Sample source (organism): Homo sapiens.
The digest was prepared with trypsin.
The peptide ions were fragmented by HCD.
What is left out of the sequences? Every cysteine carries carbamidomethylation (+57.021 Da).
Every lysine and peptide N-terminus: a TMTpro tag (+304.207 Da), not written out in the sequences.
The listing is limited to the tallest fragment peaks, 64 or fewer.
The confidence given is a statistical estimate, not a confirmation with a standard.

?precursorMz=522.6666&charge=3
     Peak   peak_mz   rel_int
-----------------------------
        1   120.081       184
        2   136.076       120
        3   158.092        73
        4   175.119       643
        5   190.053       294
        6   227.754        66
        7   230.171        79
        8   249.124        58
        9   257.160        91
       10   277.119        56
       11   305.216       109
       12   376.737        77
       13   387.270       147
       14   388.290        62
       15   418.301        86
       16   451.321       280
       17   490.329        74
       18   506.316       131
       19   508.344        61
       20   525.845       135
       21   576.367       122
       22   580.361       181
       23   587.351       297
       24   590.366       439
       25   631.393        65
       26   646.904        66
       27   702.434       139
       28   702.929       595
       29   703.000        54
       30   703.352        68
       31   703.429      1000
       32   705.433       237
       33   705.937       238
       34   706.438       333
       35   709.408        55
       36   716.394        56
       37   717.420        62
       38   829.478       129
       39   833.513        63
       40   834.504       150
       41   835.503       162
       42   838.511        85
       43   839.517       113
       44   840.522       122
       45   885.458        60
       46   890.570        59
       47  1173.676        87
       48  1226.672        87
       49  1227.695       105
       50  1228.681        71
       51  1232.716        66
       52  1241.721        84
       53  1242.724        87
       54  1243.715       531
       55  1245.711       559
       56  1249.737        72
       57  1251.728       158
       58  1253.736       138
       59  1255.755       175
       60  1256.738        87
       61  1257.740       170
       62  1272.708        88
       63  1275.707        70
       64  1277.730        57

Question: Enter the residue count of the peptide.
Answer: 8 residues in total.

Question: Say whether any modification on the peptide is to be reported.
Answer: No modifications to list.

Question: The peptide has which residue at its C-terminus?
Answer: R (arginine).

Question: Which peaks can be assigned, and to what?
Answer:
  175.119 y1
  387.270 y3
  587.351 y5
  716.394 y6
  829.478 y7
  490.329 b3(2+)
  525.845 b4(2+)
  590.366 b5(2+)
  646.904 b6(2+)
  158.092 y1-NH3
  257.160 y2-NH3
  305.216 whole tag

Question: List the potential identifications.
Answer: KIEAEIVR (very high)

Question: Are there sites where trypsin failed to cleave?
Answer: No cut occurred after K1, so the count is 1.